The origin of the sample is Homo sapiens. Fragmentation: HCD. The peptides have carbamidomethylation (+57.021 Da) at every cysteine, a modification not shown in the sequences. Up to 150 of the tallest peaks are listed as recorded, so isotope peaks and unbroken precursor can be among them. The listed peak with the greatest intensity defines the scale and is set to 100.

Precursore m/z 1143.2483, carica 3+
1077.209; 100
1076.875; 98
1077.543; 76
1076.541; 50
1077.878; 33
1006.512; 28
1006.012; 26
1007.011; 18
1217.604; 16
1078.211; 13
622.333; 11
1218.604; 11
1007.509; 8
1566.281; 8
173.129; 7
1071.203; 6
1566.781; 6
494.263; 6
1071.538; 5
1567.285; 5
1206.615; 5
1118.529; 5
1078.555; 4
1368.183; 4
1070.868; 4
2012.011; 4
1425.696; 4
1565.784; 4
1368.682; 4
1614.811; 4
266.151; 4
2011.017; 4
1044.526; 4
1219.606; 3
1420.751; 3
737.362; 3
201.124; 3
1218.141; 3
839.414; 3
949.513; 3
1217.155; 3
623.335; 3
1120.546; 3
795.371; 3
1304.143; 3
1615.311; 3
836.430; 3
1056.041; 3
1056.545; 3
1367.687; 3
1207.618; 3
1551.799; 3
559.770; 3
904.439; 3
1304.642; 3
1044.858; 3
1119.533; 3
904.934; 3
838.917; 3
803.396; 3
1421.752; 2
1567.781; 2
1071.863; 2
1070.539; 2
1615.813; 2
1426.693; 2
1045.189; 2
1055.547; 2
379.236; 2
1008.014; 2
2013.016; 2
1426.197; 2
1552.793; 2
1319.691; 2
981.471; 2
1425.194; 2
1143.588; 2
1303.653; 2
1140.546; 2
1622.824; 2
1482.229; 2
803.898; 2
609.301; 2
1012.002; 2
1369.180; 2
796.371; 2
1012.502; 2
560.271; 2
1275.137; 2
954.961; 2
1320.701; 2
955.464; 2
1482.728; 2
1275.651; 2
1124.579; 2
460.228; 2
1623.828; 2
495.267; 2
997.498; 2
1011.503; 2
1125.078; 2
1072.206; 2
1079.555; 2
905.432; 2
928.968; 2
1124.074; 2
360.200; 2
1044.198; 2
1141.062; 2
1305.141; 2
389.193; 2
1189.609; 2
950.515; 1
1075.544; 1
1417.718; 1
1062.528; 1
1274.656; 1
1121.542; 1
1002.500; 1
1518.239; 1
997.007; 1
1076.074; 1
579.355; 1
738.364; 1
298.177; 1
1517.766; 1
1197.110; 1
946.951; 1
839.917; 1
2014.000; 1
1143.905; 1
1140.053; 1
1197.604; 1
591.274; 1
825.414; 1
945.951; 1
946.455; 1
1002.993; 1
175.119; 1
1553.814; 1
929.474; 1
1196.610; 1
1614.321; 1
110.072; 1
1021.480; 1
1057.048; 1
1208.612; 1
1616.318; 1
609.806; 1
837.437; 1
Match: SLPPALDWDSVHVPGPHAMTIQELVDYVNAR
Match probability: 99%
Runners-up: none in contention
Modifications: none; Elemental formula: C154H235N41O46S; Theoretical neutral mass: 3426.7031 Da; Mass error: +5.8 ppm; Species: Homo sapiens; Observed mass: 3426.723 Da
Labelled peaks: y(29)(3+)+2i at 1077.209; y(29)(3+)+i at 1076.875; y(29)(3+)+3i at 1077.543; y(29)(3+) at 1076.541; y(18)(2+)+i at 1006.512; y(18)(2+) at 1006.012; y(18)(2+)+2i at 1007.011; y(5) at 622.333; y(18)(2+)+3i at 1007.509; y(28)(2+)+i at 1566.281; a(2) at 173.129; y(28)(2+)+2i at 1566.781; int. PPALD at 494.263; y(28)(2+)+3i at 1567.285; y(10) at 1206.615; y(24)(2+)+i at 1368.183; y(18)+i at 2012.011; y(25)(2+)+i at 1425.696; y(28)(2+) at 1565.784; y(24)(2+)+2i at 1368.682; y(29)(2+)+i at 1614.811; int. PPA at 266.151; y(18) at 2011.017; y(12) at 1420.751; y(6) at 737.362; b(2) at 201.124; y(8) at 949.513; y(5)+i at 623.335; y(29)(2+)+2i at 1615.311; y(7) at 836.430; y(19)(2+)+i at 1056.041; y(19)(2+)+2i at 1056.545; y(24)(2+) at 1367.687; y(10)+i at 1207.618; y(13) at 1551.799; y(14)-NH3(2+) at 803.396; y(12)+i at 1421.752; y(29)(2+)+3i at 1615.813; y(25)(2+)+3i at 1426.693; y(19)(2+) at 1055.547; int. LPPA at 379.236; y(18)+2i at 2013.016; y(25)(2+)+2i at 1426.197; y(13)+i at 1552.793; y(11) at 1319.691; y(25)(2+) at 1425.194; y(14) at 1622.824; y(14)-NH3(2+)+i at 803.898; y(24)(2+)+3i at 1369.180; y(11)+i at 1320.701; y(20)(2+)+i at 1124.579; y(14)+i at 1623.828; int. PPALD+i at 495.267; y(20)(2+)+2i at 1125.078; y(16)(2+) at 928.968; y(20)(2+) at 1124.074; y(3) at 360.200; int. PGPH at 389.193; y(8)+i at 950.515; b(13) at 1417.718; y(18)-H2O(2+) at 997.007; b(6) at 579.355; y(6)+i at 738.364; b(3) at 298.177; int. PGPHAM at 591.274; y(1) at 175.119; y(16)(2+)+i at 929.474; y(29)(2+) at 1614.321; Imm-H at 110.072; y(19)(2+)+3i at 1057.048; y(10)+2i at 1208.612; y(7)+i at 837.437